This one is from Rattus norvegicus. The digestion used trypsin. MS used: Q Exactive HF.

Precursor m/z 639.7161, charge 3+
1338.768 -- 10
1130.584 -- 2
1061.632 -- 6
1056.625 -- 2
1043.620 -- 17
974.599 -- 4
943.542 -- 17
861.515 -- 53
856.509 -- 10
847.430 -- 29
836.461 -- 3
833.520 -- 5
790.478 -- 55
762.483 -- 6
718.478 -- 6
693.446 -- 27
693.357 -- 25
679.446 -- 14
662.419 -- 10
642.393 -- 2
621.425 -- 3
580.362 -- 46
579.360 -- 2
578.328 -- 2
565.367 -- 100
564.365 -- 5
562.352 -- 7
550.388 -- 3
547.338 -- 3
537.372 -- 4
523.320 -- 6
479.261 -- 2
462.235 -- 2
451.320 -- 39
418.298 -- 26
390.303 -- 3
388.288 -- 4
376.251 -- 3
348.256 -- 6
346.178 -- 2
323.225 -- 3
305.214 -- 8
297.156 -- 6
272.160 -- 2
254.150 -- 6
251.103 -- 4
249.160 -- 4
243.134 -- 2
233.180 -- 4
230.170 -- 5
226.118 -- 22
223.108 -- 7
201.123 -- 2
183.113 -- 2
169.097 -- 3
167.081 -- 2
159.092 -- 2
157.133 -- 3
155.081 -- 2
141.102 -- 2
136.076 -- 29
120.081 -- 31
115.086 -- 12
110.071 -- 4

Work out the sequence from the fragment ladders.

The neutral mass calculated from the precursor m/z 639.7161 and charge 3+ is 1916.126 Da.

Reading from the C-terminal end, the y series starts at water plus a proton (19.018):
y1 451.320: +432.302 = K(+304.21)
y2 580.362: +129.042 = E
y3 693.446: +113.084 = L/I
y4 856.509: +163.063 = Y
y5 943.542: +87.033 = S
y6 1056.625: +113.083 = L/I
From the final y ion to the full peptide (MH+): 860.51 = a gap that this step does not resolve

Here is the b series, read from the N-terminus and starting from a proton (1.007):
b1 418.298: +417.291 = L/I with the terminal +304.21
b2 565.367: +147.069 = F
b3 662.419: +97.052 = P
b4 790.478: +128.059 = Q
b5 861.515: +71.037 = A
b6 974.599: +113.084 = L/I
b7 1061.632: +87.033 = S

Assigned peptide [TMTpro]-LFPQAISYLEK[TMTpro], theoretical mass 1916.127 Da. Telling L from I takes more than these masses.

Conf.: 0.99
Peak labels: 120.081: immonium F, 136.076: immonium Y, 183.113: int. IS-H2O, 201.123: int. IS, 223.108: int. SY-CO, 226.118: int. PQ, 243.134: int. LE, 251.103: int. SY, 254.150: int. AIS-H2O, 272.160: int. AIS, 297.156: int. PQA, 305.214: intact tag, 390.303: a(1), 418.298: b(1), 451.320: y(1), 537.372: a(2), 562.352: y(2)-H2O, 565.367: b(2), 580.362: y(2), 662.419: b(3), 693.446: y(3), 762.483: a(4), 790.478: b(4), 833.520: a(5), 856.509: y(4), 861.515: b(5), 943.542: y(5), 974.599: b(6), 1043.620: b(7)-H2O, 1056.625: y(6), 1061.632: b(7)